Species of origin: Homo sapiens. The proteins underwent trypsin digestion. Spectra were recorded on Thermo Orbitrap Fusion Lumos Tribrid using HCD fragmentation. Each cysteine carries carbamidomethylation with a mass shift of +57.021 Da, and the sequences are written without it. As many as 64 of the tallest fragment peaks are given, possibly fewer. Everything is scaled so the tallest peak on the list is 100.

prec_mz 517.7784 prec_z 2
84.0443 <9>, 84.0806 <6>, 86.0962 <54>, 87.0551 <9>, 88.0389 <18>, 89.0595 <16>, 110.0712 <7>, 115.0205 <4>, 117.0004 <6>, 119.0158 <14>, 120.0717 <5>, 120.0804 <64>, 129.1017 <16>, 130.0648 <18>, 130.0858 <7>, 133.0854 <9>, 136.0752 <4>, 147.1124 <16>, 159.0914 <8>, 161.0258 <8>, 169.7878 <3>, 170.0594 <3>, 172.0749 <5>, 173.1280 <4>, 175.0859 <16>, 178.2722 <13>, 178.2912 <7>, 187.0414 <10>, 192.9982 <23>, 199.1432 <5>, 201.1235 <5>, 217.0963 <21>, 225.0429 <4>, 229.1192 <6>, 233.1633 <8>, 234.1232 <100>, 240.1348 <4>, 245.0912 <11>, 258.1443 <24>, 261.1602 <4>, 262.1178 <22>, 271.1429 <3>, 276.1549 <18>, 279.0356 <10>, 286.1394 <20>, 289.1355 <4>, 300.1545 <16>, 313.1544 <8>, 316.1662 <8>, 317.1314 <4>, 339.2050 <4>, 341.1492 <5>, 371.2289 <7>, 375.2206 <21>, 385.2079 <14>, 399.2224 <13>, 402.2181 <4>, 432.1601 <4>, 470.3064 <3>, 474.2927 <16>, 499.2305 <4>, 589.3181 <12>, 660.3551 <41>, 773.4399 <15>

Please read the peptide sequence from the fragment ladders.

Precursor m/z 517.7784 at 2+ works out to 1033.542 Da neutral mass.

y series, C-terminal end first, starting from the mass of water plus a proton (19.018):
y1 147.1124: +128.0946 = K
y2 276.1549: +129.0425 = E
y3 375.2206: +99.0657 = V
y4 474.2927: +99.0721 = V
y5 589.3181: +115.0254 = D
y6 660.3551: +71.0370 = A
y7 773.4399: +113.0848 = L/I
The gap from the last y ion to the whole peptide (MH+) is 261.11, which corresponds to maybe F + N; order not shown

Reading, N- to C-terminus: <261.11>LADVVEK (unresolved stretches are given as masses). L is written for L/I.

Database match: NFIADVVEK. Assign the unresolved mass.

261.11 Da is NF, whose residues add up to 261.111.
The peptide's calculated mass is 1033.544 Da.

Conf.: secure, 99%
Fragment assignments: 84.0443 (E-H2O immonium) | 84.0806 (K-NH3 immonium) | 86.0962 (L/I immonium) | 87.0551 (a1) | 88.0389 (D immonium) | 120.0804 (F immonium) | 129.1017 (y1-H2O) | 130.0858 (y1-NH3) | 147.1124 (y1) | 199.1432 (int. VV) | 201.1235 (int. VE-CO) | 229.1192 (int. VE) | 233.1633 (int. FI-CO) | 234.1232 (a2) | 245.0912 (b2-NH3) | 258.1443 (y2-H2O) | 261.1602 (int. FI) | 262.1178 (b2) | 276.1549 (y2) | 286.1394 (int. ADV) | 300.1545 (int. IAD) | 375.2206 (y3) | 385.2079 (int. ADVV) | 399.2224 (int. IADV) | 474.2927 (y4) | 589.3181 (y5) | 660.3551 (y6) | 773.4399 (y7)